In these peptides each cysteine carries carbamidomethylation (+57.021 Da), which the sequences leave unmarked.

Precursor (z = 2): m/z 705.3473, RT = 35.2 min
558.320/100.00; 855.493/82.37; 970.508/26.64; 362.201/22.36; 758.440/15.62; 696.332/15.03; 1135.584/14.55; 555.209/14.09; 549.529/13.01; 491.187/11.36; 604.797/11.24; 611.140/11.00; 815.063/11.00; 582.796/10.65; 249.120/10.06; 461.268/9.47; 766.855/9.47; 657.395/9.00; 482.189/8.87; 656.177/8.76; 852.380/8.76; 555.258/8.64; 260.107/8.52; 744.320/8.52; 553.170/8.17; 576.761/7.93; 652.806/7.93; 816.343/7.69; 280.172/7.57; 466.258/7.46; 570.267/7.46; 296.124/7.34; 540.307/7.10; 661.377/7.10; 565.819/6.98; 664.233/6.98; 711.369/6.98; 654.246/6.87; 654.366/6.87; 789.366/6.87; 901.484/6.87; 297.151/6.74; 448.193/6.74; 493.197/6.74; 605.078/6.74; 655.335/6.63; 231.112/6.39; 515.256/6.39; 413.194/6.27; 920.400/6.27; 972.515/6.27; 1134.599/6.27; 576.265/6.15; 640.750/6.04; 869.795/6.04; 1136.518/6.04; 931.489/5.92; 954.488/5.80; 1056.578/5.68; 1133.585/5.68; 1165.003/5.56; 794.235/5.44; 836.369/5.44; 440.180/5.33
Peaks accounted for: 362.201 is y3, 461.268 is y4, 558.320 is y5, 657.395 is y6, 758.440 is y7, 855.493 is y8, 970.508 is y9, 1133.585 is y10, 440.180 is b3, 555.209 is b4, 852.380 is b7, 540.307 is y5-H2O, 249.120 is a2, 696.332 is p-H2O²⁺
Suggested sequence: EFYDPTVPVSQK (very strong, 99%)
Elemental formula: C65H96N14O21 | Monoisotopic mass: 1408.6874 Da | Share of listed intensity explained: 46% | Measured neutral mass: 1408.680 Da | Stretches of unproven order: E1-F2, S10-K12

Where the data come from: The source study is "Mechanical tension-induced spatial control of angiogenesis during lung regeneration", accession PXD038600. Species sampled: Mus musculus. The proteins had been digested by trypsin. Acquisition instrument: Q Exactive HF.